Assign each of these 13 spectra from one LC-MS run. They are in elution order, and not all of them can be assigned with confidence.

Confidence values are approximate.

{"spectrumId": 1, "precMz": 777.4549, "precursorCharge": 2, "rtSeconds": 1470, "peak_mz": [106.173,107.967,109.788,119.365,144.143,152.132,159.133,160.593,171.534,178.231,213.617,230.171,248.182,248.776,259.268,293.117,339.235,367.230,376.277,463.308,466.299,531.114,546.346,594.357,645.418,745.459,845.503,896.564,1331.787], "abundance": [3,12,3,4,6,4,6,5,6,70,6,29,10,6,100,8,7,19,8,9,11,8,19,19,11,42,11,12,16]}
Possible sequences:
1. (+229.16)-HVQHLVM(+15.99)SK(+229.16) with an M+1 precursor	almost certain
PTMs: a TMT 6/10/11-plex tag on the N-terminus, oxidation on M7 and a TMT 6/10/11-plex tag on K9
Calculated mass: 1551.8961 Da
Bond coverage: 5 of 8
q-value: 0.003
Assignments: 376.277 = y1, 463.308 = y2, 367.230 = b1, 466.299 = b2, 594.357 = b3, 546.346 = y3-CH4SO, 645.418 = y4-CH4SO, 339.235 = a1, 230.171 = cleaved tag

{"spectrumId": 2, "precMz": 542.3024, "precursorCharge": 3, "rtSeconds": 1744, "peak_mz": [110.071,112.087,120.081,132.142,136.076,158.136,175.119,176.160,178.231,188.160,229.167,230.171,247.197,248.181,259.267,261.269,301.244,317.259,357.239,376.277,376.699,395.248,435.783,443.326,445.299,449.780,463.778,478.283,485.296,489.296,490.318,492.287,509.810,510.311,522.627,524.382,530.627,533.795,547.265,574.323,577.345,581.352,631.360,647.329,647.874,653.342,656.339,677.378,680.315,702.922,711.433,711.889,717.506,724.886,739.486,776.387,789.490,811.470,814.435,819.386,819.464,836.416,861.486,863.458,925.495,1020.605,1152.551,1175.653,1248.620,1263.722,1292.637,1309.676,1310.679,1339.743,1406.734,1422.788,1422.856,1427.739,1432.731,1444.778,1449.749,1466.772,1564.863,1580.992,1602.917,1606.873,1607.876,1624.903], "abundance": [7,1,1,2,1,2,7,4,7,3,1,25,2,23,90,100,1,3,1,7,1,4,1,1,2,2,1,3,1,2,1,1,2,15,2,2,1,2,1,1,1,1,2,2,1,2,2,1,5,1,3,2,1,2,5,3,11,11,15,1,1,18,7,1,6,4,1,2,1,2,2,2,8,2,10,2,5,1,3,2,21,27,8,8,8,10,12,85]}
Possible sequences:
1. (+229.16)-SK(+229.16)DHLNFQR with a sodium ion in place of a proton (+21.982 Da); the site is not settled	less likely
Assignments: 175.119 = y1, 677.378 = y5, 814.435 = y6, 811.470 = b3, 1175.653 = b6, 547.265 = y4-NH3, 1624.903 = precursor, 110.071 = Imm-H, 112.087 = Imm-R-NH3, 120.081 = Imm-F, 230.171 = cleaved tag

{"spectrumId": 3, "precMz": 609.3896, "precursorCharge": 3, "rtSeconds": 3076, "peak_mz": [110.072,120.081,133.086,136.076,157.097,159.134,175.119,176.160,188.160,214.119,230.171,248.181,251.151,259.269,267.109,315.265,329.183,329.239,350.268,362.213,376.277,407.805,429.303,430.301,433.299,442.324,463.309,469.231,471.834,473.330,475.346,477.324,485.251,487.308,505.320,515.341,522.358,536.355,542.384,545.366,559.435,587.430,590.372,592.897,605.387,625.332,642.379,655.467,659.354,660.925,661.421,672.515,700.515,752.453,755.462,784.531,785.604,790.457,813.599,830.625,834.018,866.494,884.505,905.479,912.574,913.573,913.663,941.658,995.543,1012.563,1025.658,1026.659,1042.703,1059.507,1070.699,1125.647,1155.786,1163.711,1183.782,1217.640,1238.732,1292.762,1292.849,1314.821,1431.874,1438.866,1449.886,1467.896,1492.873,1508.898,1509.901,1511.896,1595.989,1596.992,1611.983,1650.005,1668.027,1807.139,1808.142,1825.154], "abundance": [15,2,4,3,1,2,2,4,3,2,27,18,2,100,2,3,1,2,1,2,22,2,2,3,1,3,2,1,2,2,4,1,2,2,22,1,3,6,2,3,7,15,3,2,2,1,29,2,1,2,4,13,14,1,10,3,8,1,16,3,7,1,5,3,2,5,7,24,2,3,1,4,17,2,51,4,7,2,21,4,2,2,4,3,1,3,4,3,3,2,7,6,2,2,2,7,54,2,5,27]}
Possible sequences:
1. (+229.16)-K(+229.16)ILQELHEK(+229.16) with an M+1 precursor	almost certain
PTMs: a TMT 6/10/11-plex tag on the N-terminus, a TMT 6/10/11-plex tag on K1 and a TMT 6/10/11-plex tag on K9
Calculated mass: 1824.1442 Da
Bond coverage: 8 of 8
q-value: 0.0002
Assignments: 376.277 = y1, 505.320 = y2, 642.379 = y3, 755.462 = y4, 884.505 = y5, 1012.563 = y6, 1125.647 = y7, 1238.732 = y8, 587.430 = b1, 700.515 = b2, 813.599 = b3, 941.658 = b4, 1070.699 = b5, 1183.782 = b6, 660.925 = b7++, 1449.886 = b8, 487.308 = y2-H2O, 866.494 = y5-H2O, 995.543 = y6-NH3, 1431.874 = b8-H2O, 559.435 = a1, 672.515 = a2, 785.604 = a3, 913.663 = a4, 1042.703 = a5, 1155.786 = a6, 1825.154 = precursor, 251.151 = LH internal, 267.109 = HE internal, 110.072 = Imm-H, 230.171 = cleaved tag

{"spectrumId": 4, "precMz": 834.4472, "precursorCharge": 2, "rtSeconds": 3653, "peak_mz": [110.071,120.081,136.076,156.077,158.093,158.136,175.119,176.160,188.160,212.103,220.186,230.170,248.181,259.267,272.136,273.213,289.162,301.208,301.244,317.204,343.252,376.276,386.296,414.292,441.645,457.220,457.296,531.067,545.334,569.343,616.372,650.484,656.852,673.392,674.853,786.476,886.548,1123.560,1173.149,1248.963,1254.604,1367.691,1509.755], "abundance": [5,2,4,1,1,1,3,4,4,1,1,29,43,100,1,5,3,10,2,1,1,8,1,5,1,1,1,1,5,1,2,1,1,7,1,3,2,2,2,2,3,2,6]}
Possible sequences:
1. (+229.16)-AIMAGIVYSNENR with an M+1 precursor	almost certain
PTMs: a TMT 6/10/11-plex tag on the N-terminus
Calculated mass: 1665.8711 Da
Bond coverage: 8 of 12
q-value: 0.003
Assignments: 175.119 = y1, 289.162 = y2, 301.208 = b1, 414.292 = b2, 545.334 = b3, 616.372 = b4, 673.392 = b5, 786.476 = b6, 158.093 = y1-NH3, 272.136 = y2-NH3, 273.213 = a1, 386.296 = a2, 136.076 = Imm-Y, 230.170 = cleaved tag

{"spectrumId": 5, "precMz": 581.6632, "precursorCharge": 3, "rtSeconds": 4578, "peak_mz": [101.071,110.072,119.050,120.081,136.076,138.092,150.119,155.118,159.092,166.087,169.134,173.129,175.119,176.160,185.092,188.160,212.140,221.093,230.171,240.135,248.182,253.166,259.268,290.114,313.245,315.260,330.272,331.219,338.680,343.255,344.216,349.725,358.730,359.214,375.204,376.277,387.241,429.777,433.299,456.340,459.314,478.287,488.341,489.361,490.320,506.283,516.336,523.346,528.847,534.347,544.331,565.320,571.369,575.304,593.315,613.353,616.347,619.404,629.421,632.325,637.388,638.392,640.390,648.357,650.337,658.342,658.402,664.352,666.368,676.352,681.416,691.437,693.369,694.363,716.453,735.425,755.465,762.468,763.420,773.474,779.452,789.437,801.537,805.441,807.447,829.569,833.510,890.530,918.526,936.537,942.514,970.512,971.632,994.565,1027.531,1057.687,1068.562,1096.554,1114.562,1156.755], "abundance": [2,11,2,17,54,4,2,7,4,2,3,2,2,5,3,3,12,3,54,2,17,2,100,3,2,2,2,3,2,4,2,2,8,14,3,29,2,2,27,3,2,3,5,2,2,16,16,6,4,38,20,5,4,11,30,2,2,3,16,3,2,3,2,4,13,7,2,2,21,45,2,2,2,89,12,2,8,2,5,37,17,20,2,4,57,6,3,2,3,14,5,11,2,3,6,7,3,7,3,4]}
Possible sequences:
1. (+229.16)-EFSTLYGSIT(-18.01)GK(+229.16)	about even
2. (+229.16)-EFSTLYGS(-18.01)ITGK(+229.16)	less likely
Assignments under the best match: 376.277 = y1, 433.299 = y2, 516.336 = y3, 629.421 = y4, 716.453 = y5, 358.730 = y5++, 773.474 = y6, 387.241 = y6++, 936.537 = y7, 359.214 = b1, 506.283 = b2, 593.315 = b3, 694.363 = b4, 807.447 = b5, 970.512 = b6, 1027.531 = b7, 1114.562 = b8, 349.725 = y5-H2O++, 755.465 = y6-H2O, 918.526 = y7-H2O, 575.304 = b3-H2O, 676.352 = b4-H2O, 789.437 = b5-H2O, 1096.554 = b8-H2O, 331.219 = a1, 478.287 = a2, 565.320 = a3, 666.368 = a4, 779.452 = a5, 942.514 = a6, 221.093 = YG internal, 120.081 = Imm-F, 136.076 = Imm-Y, 230.171 = cleaved tag

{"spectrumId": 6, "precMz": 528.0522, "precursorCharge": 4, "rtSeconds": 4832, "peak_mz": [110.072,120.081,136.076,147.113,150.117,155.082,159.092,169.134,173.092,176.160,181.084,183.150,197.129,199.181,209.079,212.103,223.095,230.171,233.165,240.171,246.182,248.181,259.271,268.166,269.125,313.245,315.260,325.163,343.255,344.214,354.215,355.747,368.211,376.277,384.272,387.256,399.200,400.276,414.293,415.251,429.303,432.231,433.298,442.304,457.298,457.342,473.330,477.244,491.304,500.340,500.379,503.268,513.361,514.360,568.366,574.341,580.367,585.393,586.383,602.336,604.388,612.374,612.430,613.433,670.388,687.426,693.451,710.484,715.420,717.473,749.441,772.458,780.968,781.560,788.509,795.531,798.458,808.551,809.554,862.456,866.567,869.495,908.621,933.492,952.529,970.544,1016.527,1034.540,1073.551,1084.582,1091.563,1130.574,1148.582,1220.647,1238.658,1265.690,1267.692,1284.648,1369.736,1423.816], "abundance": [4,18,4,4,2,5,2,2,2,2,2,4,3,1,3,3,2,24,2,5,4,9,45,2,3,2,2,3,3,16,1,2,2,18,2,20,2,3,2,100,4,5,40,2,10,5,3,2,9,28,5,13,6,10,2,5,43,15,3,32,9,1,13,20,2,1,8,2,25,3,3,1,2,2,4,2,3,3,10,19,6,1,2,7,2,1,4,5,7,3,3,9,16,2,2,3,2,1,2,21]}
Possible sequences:
1. (+229.16)-SDAVIM(+15.99)ATGGPGIIFGK(+229.16) with an M+1 precursor	almost certain
PTMs: a TMT 6/10/11-plex tag on the N-terminus, oxidation on M6 and a TMT 6/10/11-plex tag on K17
Calculated mass: 2107.1753 Da
Bond coverage: 13 of 16
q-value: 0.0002
Assignments: 376.277 = y1, 433.298 = y2, 580.367 = y3, 693.451 = y4, 432.231 = b2, 503.268 = b3, 602.336 = b4, 715.420 = b5, 862.456 = b6, 933.492 = b7, 1034.540 = b8, 1091.563 = b9, 1148.582 = b10, 798.458 = b6-CH4SO, 869.495 = b7-CH4SO, 970.544 = b8-CH4SO, 1016.527 = b8-H2O, 1073.551 = b9-H2O, 1084.582 = b10-CH4SO, 1130.574 = b10-H2O, 1238.658 = b12-CH4SO, 1284.648 = b12-H2O, 574.341 = a4, 687.426 = a5, 212.103 = GGP internal, 268.166 = PGI internal, 269.125 = GGPG internal, 120.081 = Imm-F, 230.171 = cleaved tag

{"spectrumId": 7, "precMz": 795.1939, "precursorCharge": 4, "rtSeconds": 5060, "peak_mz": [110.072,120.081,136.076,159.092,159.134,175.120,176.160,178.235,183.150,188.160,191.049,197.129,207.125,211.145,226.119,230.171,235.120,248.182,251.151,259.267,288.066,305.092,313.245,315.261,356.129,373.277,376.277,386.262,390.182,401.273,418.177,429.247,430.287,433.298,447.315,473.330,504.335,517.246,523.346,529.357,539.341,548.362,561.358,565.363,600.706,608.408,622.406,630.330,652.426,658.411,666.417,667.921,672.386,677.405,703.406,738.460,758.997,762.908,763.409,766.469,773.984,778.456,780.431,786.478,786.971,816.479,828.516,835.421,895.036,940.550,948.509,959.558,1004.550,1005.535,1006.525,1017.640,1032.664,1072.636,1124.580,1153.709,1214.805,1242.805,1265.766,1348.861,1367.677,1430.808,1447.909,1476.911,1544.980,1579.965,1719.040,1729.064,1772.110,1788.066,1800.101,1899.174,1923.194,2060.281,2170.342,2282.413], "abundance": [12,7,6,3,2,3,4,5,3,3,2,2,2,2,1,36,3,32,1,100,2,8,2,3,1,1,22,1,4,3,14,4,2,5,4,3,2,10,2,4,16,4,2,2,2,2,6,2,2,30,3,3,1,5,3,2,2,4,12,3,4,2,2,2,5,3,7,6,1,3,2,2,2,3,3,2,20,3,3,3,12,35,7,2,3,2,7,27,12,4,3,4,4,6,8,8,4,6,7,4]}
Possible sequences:
1. (+229.16)-QFGIK(+229.16)PIPHIESVFDGGENIYK(+229.16) with an M+2 precursor	highly likely
PTMs: a TMT 6/10/11-plex tag on the N-terminus, a TMT 6/10/11-plex tag on K5 and a TMT 6/10/11-plex tag on K22
Calculated mass: 3174.7686 Da
Bond coverage: 10 of 21
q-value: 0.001
Assignments: 376.277 = y1, 539.341 = y2, 652.426 = y3, 766.469 = y4, 1124.580 = y8, 1032.664 = b5, 565.363 = b6++, 1242.805 = b7, 1476.911 = b9, 1719.040 = b11, 1788.066 = b12-H2O, 895.036 = b12-NH3++, 1214.805 = a7, 110.072 = Imm-H, 120.081 = Imm-F, 136.076 = Imm-Y, 230.171 = cleaved tag

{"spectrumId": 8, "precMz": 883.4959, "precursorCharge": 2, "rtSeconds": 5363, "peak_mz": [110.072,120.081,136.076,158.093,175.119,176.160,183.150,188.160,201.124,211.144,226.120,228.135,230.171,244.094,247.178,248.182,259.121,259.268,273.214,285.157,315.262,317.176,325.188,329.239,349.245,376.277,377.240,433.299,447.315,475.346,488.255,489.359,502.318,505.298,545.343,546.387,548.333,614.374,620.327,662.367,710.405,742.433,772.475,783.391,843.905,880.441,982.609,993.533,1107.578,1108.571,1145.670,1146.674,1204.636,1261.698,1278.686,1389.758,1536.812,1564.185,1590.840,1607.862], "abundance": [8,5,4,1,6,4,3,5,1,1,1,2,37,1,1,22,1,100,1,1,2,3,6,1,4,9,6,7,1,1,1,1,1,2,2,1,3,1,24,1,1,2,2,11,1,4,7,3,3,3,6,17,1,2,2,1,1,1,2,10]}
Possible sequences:
1. (+229.16)-FQDYPINIGLLSR with an M+1 precursor	almost certain
PTMs: a TMT 6/10/11-plex tag on the N-terminus
Calculated mass: 1763.9773 Da
Bond coverage: 9 of 12
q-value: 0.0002
Assignments: 175.119 = y1, 545.343 = y5, 772.475 = y7, 982.609 = y9, 1145.670 = y10, 377.240 = b1, 505.298 = b2, 620.327 = b3, 783.391 = b4, 880.441 = b5, 993.533 = b6, 1107.578 = b7, 158.093 = y1-NH3, 349.245 = a1, 285.157 = NIG internal, 325.188 = PIN internal, 488.255 = YPIN internal, 120.081 = Imm-F, 136.076 = Imm-Y, 230.171 = cleaved tag, 1108.571 = b7 isotope, 1146.674 = y10 isotope

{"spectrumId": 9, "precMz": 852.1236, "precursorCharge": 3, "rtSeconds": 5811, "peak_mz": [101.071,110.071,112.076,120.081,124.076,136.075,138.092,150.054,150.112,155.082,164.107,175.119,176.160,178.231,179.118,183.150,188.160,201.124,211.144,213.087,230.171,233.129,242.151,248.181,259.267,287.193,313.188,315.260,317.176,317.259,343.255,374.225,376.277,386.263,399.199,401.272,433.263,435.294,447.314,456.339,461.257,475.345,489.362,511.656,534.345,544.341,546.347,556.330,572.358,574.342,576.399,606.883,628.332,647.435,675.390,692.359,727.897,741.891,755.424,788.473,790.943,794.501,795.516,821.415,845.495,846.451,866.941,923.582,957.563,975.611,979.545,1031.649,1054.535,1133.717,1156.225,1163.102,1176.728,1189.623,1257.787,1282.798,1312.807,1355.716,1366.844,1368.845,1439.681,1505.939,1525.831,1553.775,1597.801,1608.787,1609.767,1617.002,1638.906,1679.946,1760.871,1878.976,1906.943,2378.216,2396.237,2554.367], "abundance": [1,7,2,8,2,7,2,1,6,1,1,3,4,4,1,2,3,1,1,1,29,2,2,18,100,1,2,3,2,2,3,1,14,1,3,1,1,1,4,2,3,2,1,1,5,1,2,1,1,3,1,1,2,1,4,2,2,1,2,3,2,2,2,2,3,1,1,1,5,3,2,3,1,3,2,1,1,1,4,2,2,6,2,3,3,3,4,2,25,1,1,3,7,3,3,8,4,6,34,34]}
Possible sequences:
1. (+229.16)-GSSLTLGPYQQVDYFLSAK(+229.16) + a sodium ion in place of a proton (+21.982 Da) (site open)	highly likely
Assignments: 376.277 = y1, 447.314 = y2, 534.345 = y3, 647.435 = y4, 794.501 = y5, 957.563 = y6, 287.193 = b1, 374.225 = b2, 461.257 = b3, 574.342 = b4, 675.390 = b5, 788.473 = b6, 845.495 = b7, 1597.801 = b13, 1760.871 = b14, 556.330 = b4-H2O, 433.263 = a3, 546.347 = a4, 846.451 = precursor-NH3+++, 2554.367 = precursor, 101.071 = Imm-Q, 120.081 = Imm-F, 136.075 = Imm-Y, 230.171 = cleaved tag

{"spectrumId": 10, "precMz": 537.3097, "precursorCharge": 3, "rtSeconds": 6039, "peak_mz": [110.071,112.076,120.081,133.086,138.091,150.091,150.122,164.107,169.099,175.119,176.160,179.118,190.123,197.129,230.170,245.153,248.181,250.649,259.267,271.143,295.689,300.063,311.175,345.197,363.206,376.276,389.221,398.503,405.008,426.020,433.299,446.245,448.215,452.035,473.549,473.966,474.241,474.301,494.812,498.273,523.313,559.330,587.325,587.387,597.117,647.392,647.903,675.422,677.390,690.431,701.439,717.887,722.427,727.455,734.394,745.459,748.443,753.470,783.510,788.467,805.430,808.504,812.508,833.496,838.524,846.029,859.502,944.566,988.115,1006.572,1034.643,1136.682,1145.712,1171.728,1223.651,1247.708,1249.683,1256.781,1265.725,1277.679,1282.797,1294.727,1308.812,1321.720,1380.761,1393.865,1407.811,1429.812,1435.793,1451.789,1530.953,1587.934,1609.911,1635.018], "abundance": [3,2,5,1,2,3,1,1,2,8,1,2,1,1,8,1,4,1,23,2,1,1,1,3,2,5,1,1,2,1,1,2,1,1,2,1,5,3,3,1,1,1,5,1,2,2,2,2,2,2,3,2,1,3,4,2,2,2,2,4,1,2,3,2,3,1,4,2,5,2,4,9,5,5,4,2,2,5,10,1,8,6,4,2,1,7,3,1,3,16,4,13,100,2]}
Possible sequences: unassigned

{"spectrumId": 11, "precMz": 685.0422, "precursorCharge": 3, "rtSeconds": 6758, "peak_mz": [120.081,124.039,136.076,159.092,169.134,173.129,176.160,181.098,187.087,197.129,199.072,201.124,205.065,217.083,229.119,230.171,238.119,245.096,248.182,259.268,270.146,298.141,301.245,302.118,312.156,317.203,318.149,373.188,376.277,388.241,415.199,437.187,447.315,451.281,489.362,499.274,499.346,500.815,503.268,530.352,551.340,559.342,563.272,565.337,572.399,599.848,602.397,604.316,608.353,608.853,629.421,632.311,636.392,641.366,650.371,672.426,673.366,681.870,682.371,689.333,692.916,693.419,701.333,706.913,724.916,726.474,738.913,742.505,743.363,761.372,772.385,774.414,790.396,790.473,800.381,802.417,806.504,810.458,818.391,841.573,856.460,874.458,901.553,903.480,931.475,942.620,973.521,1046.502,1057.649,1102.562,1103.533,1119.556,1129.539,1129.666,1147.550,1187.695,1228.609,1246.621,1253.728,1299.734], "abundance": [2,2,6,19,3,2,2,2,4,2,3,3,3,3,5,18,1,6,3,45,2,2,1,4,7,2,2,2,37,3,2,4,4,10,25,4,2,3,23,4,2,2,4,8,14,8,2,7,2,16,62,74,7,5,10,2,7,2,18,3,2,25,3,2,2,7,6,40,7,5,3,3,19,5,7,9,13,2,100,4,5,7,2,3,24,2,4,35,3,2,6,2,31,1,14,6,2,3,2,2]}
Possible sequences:
1. (+229.16)-SADEWLDTVLGM(+15.99)LK(+229.16) with an M+1 precursor	almost certain
PTMs: a TMT 6/10/11-plex tag on the N-terminus, oxidation on M12 and a TMT 6/10/11-plex tag on K14
Calculated mass: 2051.1015 Da
Bond coverage: 13 of 13
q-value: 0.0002
Assignments: 376.277 = y1, 489.362 = y2, 636.392 = y3, 693.419 = y4, 806.504 = y5, 317.203 = b1, 388.241 = b2, 503.268 = b3, 632.311 = b4, 818.391 = b5, 931.475 = b6, 1046.502 = b7, 1147.550 = b8, 1246.621 = b9, 572.399 = y3-CH4SO, 629.421 = y4-CH4SO, 742.505 = y5-CH4SO, 841.573 = y6-CH4SO, 942.620 = y7-CH4SO, 1057.649 = y8-CH4SO, 800.381 = b5-H2O, 1129.539 = b8-H2O, 1228.609 = b9-H2O, 604.316 = a4, 790.396 = a5, 903.480 = a6, 1119.556 = a8, 173.129 = TV-CO internal, 199.072 = DT-H2O internal, 201.124 = TV internal, 205.065 = GM(+15.99) internal, 217.083 = DT internal, 229.119 = LD internal, 318.149 = LGM(+15.99) internal, 415.199 = WLD internal, 159.092 = Imm-W, 230.171 = cleaved tag

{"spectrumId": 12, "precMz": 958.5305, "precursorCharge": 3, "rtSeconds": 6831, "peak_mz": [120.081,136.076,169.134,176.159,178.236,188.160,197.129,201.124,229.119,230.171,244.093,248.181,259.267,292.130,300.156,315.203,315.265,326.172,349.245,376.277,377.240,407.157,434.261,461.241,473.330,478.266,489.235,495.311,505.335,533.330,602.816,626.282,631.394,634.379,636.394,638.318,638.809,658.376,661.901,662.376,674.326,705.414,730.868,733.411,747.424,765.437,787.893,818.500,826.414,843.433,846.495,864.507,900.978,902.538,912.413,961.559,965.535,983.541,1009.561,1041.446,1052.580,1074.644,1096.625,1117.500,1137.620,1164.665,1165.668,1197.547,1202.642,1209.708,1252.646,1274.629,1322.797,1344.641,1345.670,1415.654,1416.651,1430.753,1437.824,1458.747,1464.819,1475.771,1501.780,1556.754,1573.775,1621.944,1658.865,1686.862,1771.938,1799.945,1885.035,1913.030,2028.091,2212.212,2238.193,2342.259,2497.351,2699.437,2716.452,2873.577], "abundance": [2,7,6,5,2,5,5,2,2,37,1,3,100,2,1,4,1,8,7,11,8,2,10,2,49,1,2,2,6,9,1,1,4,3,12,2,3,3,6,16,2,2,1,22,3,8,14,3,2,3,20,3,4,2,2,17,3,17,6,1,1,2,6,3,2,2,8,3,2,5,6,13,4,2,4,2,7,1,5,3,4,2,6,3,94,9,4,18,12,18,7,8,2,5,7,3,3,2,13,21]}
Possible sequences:
1. (+229.16)-FGVEALYQDALDILLPVEYPK(+229.16) and a sodium ion in place of a proton (+21.982 Da), position not fixed by the fragments	highly likely
Assignments: 376.277 = y1, 473.330 = y2, 636.394 = y3, 765.437 = y4, 864.507 = y5, 961.559 = y6, 1074.644 = y7, 2028.091 = y15, 2212.212 = y17, 2497.351 = y20, 377.240 = b1, 434.261 = b2, 533.330 = b3, 662.376 = b4, 733.411 = b5, 846.495 = b6, 1009.561 = b7, 1137.620 = b8, 1274.629 = b9, 1345.670 = b10, 1458.747 = b11, 1573.775 = b12, 1686.862 = b13, 1799.945 = b14, 1913.030 = b15, 2238.193 = b18, 747.424 = y4-H2O, 1556.754 = b12-NH3, 349.245 = a1, 505.335 = a3, 634.379 = a4, 705.414 = a5, 818.500 = a6, 1430.753 = a11, 1658.865 = a13, 1885.035 = a15, 2873.577 = precursor, 169.134 = PV-CO internal, 197.129 = PV internal, 201.124 = VE-CO internal, 229.119 = VE internal, 292.130 = YQ internal, 300.156 = VEA internal, 326.172 = PVE internal, 489.235 = PVEY internal, 120.081 = Imm-F, 136.076 = Imm-Y, 230.171 = cleaved tag

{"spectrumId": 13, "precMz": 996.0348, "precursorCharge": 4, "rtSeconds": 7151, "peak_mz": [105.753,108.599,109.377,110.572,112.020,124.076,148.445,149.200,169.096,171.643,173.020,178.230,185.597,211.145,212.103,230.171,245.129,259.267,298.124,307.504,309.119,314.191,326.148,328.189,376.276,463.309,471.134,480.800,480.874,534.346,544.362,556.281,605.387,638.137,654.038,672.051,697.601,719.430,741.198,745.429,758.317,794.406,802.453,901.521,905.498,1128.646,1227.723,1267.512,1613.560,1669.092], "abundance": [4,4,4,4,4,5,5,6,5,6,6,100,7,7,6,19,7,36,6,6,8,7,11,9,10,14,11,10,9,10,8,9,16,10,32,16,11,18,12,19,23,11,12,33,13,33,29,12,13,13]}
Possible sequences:
1. (+229.16)-ITVSN(+0.98)GVLNVPNNPIIPFIEGDGTGPDIWNAASK(+229.16) with an M+2 precursor	highly likely
PTMs: a TMT 6/10/11-plex tag on the N-terminus, deamidation on N5 and a TMT 6/10/11-plex tag on K34
Calculated mass: 3978.1144 Da
Bond coverage: 11 of 33
Assignments: 376.276 = y1, 463.309 = y2, 534.346 = y3, 605.387 = y4, 719.430 = y5, 905.498 = y6, 745.429 = b5, 802.453 = b6, 901.521 = b7, 1128.646 = b9, 1227.723 = b10, 326.148 = PNN internal, 230.171 = cleaved tag

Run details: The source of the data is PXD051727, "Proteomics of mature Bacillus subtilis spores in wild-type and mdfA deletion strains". Origin (species): Bacillus subtilis PY79. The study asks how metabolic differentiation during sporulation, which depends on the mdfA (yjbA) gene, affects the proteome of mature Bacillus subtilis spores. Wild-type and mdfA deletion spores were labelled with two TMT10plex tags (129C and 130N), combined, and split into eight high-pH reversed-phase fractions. Experimental condition: strain: PY79; material: mature spores; extract: high pH reversed-phase peptide fraction; fraction: 6. The protease here was trypsin. Mass spectrometer used: Orbitrap Fusion.